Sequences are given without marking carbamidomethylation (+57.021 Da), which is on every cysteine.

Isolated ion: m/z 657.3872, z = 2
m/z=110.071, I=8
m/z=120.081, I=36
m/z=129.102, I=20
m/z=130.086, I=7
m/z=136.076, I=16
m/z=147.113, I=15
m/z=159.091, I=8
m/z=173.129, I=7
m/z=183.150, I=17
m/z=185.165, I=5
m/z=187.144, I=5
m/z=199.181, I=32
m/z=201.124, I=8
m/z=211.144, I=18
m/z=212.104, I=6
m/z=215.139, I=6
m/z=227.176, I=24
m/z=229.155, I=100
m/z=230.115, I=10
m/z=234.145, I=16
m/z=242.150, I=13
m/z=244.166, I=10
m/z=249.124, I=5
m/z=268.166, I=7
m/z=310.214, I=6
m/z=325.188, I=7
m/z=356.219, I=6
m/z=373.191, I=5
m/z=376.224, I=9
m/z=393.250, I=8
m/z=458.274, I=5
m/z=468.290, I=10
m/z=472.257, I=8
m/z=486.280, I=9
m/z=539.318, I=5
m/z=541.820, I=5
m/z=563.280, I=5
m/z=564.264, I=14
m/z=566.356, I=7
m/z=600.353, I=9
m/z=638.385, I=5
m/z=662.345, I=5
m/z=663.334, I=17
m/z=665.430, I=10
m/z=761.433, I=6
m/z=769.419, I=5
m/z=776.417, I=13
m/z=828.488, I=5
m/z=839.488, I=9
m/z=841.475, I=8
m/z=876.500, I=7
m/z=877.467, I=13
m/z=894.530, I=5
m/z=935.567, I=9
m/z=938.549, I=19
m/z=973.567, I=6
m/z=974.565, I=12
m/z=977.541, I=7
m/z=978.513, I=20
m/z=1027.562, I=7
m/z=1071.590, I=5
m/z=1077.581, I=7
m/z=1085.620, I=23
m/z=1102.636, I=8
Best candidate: AGLMLKPQVFPL
Confidence: very strong
Modifications: none; Elemental formula: C63H104N14O14S; Calculated mass: 1312.7577 Da; Error: +1.6 ppm; Bonds covered: 7 of 11; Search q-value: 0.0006; Species: Mus musculus; Precursor neutral mass: 1312.760 Da; Peptide ends: one end was not made by the enzyme; Order taken from the database: A1-L3, K6-P7, P11-L12
Assigned peaks: immonium F = 120.081, y2-H2O = 211.144, y2 = 229.155, b3 = 242.150, internal PQV = 325.188, b7++ = 356.219, b4 = 373.191, y3 = 376.224, internal PQVF = 472.257, b5 = 486.280, b8 = 839.488, b9 = 938.549, b10 = 1085.620

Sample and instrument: Sample source (organism): Mus musculus. Sample conditions: material: primary myoblasts; genotype: floxed control (Tnf flox); time: 2 days differentiation; extract: cytoplasmic protein fraction. Proteins were digested with trypsin. Instrument: Orbitrap Exploris 480, HCD.